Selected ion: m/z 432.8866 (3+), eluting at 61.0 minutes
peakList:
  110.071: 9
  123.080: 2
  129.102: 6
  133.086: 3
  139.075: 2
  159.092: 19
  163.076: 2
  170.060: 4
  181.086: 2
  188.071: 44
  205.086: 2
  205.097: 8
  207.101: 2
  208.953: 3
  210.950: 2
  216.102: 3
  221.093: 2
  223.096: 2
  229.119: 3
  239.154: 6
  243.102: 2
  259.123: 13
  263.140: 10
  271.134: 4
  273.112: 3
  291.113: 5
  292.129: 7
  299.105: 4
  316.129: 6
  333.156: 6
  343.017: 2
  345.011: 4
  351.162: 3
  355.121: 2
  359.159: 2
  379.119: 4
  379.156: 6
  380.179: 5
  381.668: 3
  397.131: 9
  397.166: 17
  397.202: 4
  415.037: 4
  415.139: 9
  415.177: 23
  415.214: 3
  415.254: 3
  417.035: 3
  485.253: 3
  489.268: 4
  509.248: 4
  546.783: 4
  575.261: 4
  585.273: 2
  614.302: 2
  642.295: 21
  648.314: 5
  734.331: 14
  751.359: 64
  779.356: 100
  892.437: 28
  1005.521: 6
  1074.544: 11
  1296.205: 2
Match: REQGNGHIISW [firm]
Formula: C56H85N19O17 | Precursor mass error: +0.7 ppm | Backbone bonds with an ion: 6 of 10 | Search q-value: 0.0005 | Neutral mass: 1295.638 Da | Residues whose order the peaks leave open: R1-N5
Peak assignments: 779.356 (b7) | 751.359 (a7) | 892.437 (b8) | 642.295 (b6) | 159.092 (immonium W) | 1074.544 (b10-H2O) | 110.071 (immonium H) | 205.097 (y1) | 292.129 (y2) | 1005.521 (b9) | 546.783 (b10²⁺) | 381.668 (b7-NH3²⁺) | 614.302 (a6) | 585.273 (b5)

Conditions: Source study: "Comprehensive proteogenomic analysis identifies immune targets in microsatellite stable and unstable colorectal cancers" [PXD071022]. The sample is from Homo sapiens. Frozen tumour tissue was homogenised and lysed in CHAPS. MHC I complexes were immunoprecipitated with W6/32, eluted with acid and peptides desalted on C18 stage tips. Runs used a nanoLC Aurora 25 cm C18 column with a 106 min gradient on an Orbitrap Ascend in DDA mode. Sample conditions: material: primary tumor tissue (sigmoid colon); clinical group: colon adenocarcinoma; extract: HLA class I peptides (W6/32 immunoprecipitation). No enzymatic digestion preceded the measurement of these peptides. Which instrument? Orbitrap Ascend.